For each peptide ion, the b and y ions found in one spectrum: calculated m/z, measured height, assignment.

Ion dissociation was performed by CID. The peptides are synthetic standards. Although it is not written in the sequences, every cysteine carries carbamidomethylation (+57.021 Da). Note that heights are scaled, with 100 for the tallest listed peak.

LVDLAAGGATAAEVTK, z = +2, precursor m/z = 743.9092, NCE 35
248.160 7 y2
328.187 11 b3
347.229 10 y3
395.719 2 y8++
424.230 2 y9++
441.271 8 b4
452.740 5 y10++
476.271 23 y4
512.308 26 b5
523.777 1 y12++
547.309 26 y5
580.320 5 y13++
583.345 43 b6
618.346 26 y6
637.833 11 y14++
640.366 24 b7
687.367 8 y15++
697.388 15 b8
719.393 34 y7
768.425 19 b9
790.430 18 y8
847.452 50 y9
869.473 15 b10
904.473 100 y10
940.510 12 b11
975.511 76 y11
1011.547 20 b12
1046.548 40 y12
1140.589 13 b13
1159.632 8 y13
1239.658 13 b14
1274.659 9 y14
1340.706 11 b15

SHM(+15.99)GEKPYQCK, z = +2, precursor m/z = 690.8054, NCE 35
225.098 60 b2
307.143 20 y2
372.134 30 b3
505.242 10 y8++
537.737 20 b9++
558.198 60 b5
578.760 90 y9++
598.265 30 y4
617.753 30 b10++
647.289 40 y10++
695.318 30 y5
823.413 50 y6
946.409 20 b8
1009.477 100 y8
1074.467 30 b9
1156.513 60 y9

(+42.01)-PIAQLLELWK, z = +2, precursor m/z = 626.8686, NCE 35
253.155 9 b2
324.192 9 b3
333.192 13 y2
446.276 20 y3
452.250 9 b4
557.337 2 y9++
565.334 39 b5
575.319 54 y4
678.419 38 b6
688.403 23 y5
801.487 12 y6
807.461 17 b7
920.545 26 b8
929.545 12 y7
1000.583 11 y8
1106.625 100 b9
1113.667 1 y9

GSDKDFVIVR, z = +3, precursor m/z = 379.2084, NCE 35
175.119 5 y1
194.595 19 b4++
243.674 9 y4++
274.187 34 y2
317.208 2 y5++
325.643 3 b6++
387.271 100 y3
388.183 23 b4
431.719 8 b8++
438.769 1 y7++
481.253 2 b9++
486.340 6 y4
496.282 8 y8++
503.210 3 b5
650.278 26 b6
749.346 16 b7

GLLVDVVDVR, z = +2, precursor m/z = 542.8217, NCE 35
171.113 4 b2
175.119 5 y1
274.187 15 y2
284.197 38 b3
383.265 34 b4
389.214 30 y3
401.227 2 y7++
457.769 38 y8++
488.283 43 y4
498.292 20 b5
514.311 9 y9++
587.351 18 y5
597.361 30 b6
696.429 25 b7
702.378 100 y6
801.446 57 y7
811.456 12 b8
910.524 9 b9
914.531 15 y8

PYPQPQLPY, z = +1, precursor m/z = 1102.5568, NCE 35
392.218 5 y3
486.235 14 b4
583.287 2 b5
617.329 50 y5
711.346 7 b6
824.430 100 b7
842.441 74 y7
921.483 10 b8
1005.504 6 y8

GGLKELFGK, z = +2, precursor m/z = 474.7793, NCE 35
147.113 8 y1
204.134 35 y2
228.134 5 b3
243.140 2 b5++
351.203 39 y3
356.229 7 b4
361.216 31 y6++
417.758 43 y7++
446.269 24 y8++
464.287 44 y4
485.272 21 b5
593.329 100 y5
598.356 31 b6
721.424 60 y6
745.424 53 b7
802.446 32 b8
834.508 5 y7

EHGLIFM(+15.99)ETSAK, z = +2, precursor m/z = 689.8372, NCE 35
267.109 16 b2
305.182 5 y3
324.130 9 b3
406.230 8 y4
415.192 1 y7++
437.214 11 b4
487.226 1 b8++
528.276 1 y9++
535.272 9 y5
550.298 23 b5
556.786 2 y10++
581.266 1 b10++
616.784 4 b11++
625.316 22 y11++
682.308 32 y6
697.367 5 b6
829.376 100 y7
844.402 2 b7
942.460 59 y8
973.445 3 b8
1055.544 10 y9
1074.492 4 b9
1112.566 84 y10
1161.525 2 b10
1232.562 6 b11

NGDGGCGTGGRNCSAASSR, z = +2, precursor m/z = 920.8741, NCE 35
420.220 1 y4
491.257 1 y5
578.289 2 y6
738.320 3 y7
777.828 100 y16++
835.342 4 y17++
852.363 4 y8
863.853 1 y18++
1263.459 2 b13

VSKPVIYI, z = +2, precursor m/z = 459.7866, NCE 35
132.102 6 y1
187.108 8 b2
295.165 90 y2
315.203 5 b3
394.239 64 b7++
408.249 5 y3
511.324 8 b5
604.370 18 y5
624.408 95 b6
732.465 28 y6
787.471 100 b7
819.497 13 y7